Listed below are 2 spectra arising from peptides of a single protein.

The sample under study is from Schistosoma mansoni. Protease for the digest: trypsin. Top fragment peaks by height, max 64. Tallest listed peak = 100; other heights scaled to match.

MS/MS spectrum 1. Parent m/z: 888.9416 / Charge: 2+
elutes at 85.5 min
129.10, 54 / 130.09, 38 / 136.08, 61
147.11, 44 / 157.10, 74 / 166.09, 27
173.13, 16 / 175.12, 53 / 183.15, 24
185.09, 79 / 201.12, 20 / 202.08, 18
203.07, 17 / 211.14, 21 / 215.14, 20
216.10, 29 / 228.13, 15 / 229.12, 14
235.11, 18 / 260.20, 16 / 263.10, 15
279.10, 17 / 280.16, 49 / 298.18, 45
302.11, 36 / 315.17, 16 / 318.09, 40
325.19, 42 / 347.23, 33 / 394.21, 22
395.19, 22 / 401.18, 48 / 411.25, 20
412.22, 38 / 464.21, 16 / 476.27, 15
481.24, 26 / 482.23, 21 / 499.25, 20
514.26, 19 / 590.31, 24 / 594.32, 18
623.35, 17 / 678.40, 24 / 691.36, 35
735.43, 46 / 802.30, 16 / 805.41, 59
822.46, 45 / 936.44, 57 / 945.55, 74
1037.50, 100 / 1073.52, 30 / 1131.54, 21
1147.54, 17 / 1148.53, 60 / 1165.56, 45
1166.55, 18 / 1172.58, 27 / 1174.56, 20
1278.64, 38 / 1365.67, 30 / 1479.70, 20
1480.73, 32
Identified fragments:
y9 1037.50
b2 185.09
a2 157.10
y10-NH3 1148.53
y7 805.41
y8 936.44
y1-H2O 129.10
b3-H2O 280.16
b3 298.18
y10 1165.56
y1 147.11
int PLN 325.19
y1-NH3 130.09
y11 1278.64
b4 412.22
y6 691.36
y3 347.23
y12 1365.67
int NT 216.10
b5-H2O 481.24
int PL-CO 183.15
y5 590.31
b4-NH3 395.19
b4-H2O 394.21
int PL 211.14
b5-NH3 482.23
b5 499.25
int SI 201.12
y13 1479.70
int NS 202.08
b6-H2O 594.32
y10-H2O 1147.54
int LNS 315.17
y2 260.20
int SI-CO 173.13
int LN 228.13
y4 476.27
Call: SPLNSIQTMNTNESIK
Estimated probability: 99%

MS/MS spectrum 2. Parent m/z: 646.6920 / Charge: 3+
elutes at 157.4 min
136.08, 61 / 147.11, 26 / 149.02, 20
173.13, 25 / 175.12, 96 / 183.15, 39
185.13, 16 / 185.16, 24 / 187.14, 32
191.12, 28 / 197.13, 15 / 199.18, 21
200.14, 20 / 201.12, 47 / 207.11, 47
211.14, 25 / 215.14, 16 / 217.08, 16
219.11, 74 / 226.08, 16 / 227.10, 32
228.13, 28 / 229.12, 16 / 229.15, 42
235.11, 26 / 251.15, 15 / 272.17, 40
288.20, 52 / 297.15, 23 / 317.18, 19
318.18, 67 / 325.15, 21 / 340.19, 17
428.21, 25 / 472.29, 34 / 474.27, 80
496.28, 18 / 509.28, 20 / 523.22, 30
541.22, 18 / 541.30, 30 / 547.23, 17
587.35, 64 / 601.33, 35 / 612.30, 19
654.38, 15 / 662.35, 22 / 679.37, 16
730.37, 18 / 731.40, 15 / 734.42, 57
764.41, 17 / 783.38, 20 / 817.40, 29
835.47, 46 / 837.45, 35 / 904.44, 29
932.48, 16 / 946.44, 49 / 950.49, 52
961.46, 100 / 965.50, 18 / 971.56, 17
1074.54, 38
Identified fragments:
y9 961.46
y1 175.12
y2 272.17
y10 1074.54
y5 601.33
y4 472.29
b5 541.30
y7 817.40
y8 904.44
y4-NH3(2+) 228.13
b4 428.21
y6 730.37
b2 185.13
b6 654.38
Call: IAENLLPILGSSEESIPR
Estimated probability: 99%

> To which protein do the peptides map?
NADH-ubiquinone oxidoreductase 75 kDa subunit, mitochondrial (A0A3Q0KEP5).

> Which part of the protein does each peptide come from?
IAENLLPILGSSEESIPR (364-381), SPLNSIQTMNTNESIK (719-734).

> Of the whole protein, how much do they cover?
Together they cover 34 out of 767 residues (4%).